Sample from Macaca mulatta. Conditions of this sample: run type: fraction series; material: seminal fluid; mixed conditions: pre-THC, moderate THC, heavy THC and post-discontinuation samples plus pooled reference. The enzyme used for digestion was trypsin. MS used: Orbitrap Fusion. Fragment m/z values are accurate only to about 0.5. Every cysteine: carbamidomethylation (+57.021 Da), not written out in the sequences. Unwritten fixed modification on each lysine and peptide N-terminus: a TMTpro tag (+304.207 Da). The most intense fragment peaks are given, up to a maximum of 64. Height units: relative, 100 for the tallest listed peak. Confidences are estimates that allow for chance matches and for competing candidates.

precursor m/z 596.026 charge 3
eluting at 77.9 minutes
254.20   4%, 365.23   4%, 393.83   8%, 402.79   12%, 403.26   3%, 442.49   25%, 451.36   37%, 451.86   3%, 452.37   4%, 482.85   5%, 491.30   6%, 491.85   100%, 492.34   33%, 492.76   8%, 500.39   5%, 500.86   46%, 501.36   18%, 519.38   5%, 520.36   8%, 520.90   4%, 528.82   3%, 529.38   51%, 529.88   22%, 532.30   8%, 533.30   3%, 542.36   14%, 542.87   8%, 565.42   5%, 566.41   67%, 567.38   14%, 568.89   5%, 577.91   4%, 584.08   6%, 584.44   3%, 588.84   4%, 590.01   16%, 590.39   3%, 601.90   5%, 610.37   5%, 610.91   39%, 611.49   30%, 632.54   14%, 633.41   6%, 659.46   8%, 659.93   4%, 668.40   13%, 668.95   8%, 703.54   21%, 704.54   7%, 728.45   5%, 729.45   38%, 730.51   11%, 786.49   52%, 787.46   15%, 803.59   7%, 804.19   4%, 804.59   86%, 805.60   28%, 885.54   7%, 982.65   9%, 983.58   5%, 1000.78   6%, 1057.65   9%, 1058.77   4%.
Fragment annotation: y6²⁺ at 491.85, b5 at 804.59, y2 at 566.41, y4 at 786.49, b8²⁺ at 529.38, b7²⁺ at 500.86, b9²⁺ at 610.91, y3 at 729.45, y1 at 451.36, b5 13C at 805.60, b6-H2O²⁺ at 442.49, b4 at 703.54, precursor-H2O³⁺ at 590.01, y4 13C at 787.46, y7²⁺ at 542.36, y2 13C at 567.38, b3 at 632.54, b10²⁺ at 668.40, b5²⁺ at 402.79, y3 13C at 730.51, b8 at 1057.65, y6 at 982.65, b8-H2O²⁺ at 520.36, b10-H2O²⁺ at 659.46, y5 at 885.54, b4 13C at 704.54, b7 at 1000.78, b3 13C at 633.41, b9-H2O²⁺ at 601.90, b2 at 519.38, y6 13C at 983.58, y3²⁺ at 365.23, b8 13C at 1058.77, y8²⁺ at 577.91
Sequences that fit: {"TLIATPVGYDK": "99%"}
Modified residues: only the fixed ones
Chemical formula: C70[13C]14H138N14[15N]4O23
Monoisotopic mass: 1785.0533 Da
Explained intensity: 77%
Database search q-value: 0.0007
Observed mass: 1785.056 Da
Cleavage: one end was not made by the enzyme
Residues the ladder does not order: T1-L2